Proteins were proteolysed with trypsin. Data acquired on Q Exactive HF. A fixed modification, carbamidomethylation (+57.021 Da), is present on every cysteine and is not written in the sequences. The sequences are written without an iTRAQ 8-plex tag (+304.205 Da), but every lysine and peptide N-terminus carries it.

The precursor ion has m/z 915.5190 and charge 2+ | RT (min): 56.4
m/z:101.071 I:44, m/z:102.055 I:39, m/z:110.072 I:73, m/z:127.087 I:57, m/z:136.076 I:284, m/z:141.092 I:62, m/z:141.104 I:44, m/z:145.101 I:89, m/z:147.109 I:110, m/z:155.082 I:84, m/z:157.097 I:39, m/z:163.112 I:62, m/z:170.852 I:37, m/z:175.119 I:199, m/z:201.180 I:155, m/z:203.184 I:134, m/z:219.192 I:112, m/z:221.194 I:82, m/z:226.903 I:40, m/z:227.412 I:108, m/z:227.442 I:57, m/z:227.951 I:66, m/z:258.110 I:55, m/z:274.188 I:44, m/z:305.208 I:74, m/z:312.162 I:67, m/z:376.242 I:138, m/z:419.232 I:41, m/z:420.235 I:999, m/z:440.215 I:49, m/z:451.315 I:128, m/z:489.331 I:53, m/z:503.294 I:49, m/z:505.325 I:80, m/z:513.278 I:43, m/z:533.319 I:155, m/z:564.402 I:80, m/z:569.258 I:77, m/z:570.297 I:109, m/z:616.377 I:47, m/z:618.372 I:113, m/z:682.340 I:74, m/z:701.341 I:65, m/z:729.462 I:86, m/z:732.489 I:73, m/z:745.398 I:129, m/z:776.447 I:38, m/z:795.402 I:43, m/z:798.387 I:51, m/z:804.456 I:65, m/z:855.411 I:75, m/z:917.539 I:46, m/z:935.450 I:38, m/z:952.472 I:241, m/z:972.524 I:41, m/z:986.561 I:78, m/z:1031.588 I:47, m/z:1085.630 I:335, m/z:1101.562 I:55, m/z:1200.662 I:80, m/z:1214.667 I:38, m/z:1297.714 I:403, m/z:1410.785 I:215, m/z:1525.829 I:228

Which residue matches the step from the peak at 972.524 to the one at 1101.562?
Spacing 129.038 -> glutamate (E), residue mass 129.043.

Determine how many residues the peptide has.
It contains 13 residues.

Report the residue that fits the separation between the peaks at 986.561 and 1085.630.
Between the peaks lies a gap of 99.069, matching valine (V), for which the residue mass is 99.068.

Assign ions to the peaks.
175.119 y1
274.188 y2
503.294 y4
616.377 y5
729.462 y6
986.561 y8
1085.630 y9
1200.662 y10
1297.714 y11
1410.785 y12
420.235 b1
533.319 b2
745.398 b4
972.524 b6
1101.562 b7
1214.667 b8
505.325 a2
258.110 internal QE
440.215 internal PDVQ
569.258 internal PDVQE
682.340 internal PDVQEL
101.071 immonium Q
102.055 immonium E

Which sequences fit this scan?
- DLPDVQELITQVR: almost certain

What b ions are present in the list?
b1, b2, b4, b6, b7 and b8.

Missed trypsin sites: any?
No missed sites.

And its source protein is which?
Signal recognition particle subunit SRP68 (SRP68, A0A452E1M9), residues 509 to 521 (not unique: other genes encoding it, 1).